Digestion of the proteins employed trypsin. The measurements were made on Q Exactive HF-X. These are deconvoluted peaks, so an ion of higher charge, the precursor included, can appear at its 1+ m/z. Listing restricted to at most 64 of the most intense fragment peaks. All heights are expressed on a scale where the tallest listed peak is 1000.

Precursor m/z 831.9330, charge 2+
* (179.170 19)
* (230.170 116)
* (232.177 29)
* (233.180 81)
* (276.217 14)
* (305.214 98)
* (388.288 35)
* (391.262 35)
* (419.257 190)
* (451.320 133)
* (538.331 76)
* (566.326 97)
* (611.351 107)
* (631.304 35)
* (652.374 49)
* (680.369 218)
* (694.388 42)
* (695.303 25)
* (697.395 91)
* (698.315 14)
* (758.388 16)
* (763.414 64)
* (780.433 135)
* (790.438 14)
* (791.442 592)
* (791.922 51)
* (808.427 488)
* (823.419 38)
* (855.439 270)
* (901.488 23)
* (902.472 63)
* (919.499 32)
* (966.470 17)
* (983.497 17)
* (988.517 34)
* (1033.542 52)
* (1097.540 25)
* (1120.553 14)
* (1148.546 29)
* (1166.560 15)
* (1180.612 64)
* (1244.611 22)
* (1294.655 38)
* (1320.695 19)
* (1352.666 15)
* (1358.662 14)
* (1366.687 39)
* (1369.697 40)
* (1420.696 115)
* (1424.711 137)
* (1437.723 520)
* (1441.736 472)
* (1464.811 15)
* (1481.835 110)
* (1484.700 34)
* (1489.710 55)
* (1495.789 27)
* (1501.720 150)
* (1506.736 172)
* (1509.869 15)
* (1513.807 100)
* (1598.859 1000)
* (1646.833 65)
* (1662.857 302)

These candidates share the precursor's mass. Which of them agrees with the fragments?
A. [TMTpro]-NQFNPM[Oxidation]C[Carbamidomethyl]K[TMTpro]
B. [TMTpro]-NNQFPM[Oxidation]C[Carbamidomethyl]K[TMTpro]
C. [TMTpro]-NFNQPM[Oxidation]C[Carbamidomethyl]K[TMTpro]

Chosen: C ([TMTpro]-NFNQPM[Oxidation]C[Carbamidomethyl]K[TMTpro]). Compare the matched b and y ions: 8 for A, 7 for B and 11 for C.

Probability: 99%
Peak annotations: {"intact tag": 305.214, "a1": 391.262, "b1": 419.257, "y1": 451.320, "a2": 538.331, "b2": 566.326, "y2": 611.351, "a3": 652.374, "b3": 680.369, "y3-64": 694.388, "y3": 758.388, "a4": 780.433, "y4-64": 791.442, "b4": 808.427, "precursor-17(2+)": 823.419, "y4": 855.439, "y5-64": 919.499, "y5-17": 966.470, "y5": 983.497, "b6-64": 988.517, "y6-64": 1033.542, "y6": 1097.540, "b7-64": 1148.546, "y7-64": 1180.612, "y7": 1244.611, "precursor": 1662.857}